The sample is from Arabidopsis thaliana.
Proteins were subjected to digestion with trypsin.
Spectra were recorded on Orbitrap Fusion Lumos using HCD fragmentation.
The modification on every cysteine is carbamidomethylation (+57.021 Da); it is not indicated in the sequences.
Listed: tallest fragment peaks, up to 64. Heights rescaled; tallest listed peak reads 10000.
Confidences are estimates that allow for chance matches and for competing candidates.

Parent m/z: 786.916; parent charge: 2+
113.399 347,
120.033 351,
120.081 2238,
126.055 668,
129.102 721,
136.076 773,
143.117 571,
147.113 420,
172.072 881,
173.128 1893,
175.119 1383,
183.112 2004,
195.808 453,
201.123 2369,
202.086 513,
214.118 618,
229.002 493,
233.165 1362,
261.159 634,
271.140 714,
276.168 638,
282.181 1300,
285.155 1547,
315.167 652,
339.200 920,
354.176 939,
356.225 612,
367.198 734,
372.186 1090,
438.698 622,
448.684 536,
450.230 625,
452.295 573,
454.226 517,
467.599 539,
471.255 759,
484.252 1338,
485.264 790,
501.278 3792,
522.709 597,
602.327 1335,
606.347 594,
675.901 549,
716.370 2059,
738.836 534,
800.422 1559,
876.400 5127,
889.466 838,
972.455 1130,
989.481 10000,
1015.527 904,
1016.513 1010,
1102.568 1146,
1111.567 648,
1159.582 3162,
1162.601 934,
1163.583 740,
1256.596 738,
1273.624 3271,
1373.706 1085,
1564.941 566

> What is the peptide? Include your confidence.
VTVNGILCNTPQTR
Confidence: very likely
Close rivals: none found

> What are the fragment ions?
172.072 → int NG
173.128 → a2
175.119 → y1
183.112 → b2-H2O
201.123 → b2
214.118 → int VN
271.140 → int VNG
276.168 → y2
282.181 → b3-H2O
285.155 → int NGI
315.167 → int TVN
372.186 → int TVNG
438.698 → y7++
454.226 → b5-NH3
471.255 → b5
484.252 → y4-NH3
501.278 → y4
602.327 → y5
716.370 → y6
876.400 → y7
972.455 → y8-NH3
989.481 → y8
1102.568 → y9
1159.582 → y10
1256.596 → y11-NH3
1273.624 → y11

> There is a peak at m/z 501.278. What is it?
You are looking at y4 at m/z 501.278, which corresponds to the last 4 residues (PQTR), charge 1+.

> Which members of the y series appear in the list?
y1, y2, y4, y5, y6, y7, y8, y9, y10 and y11.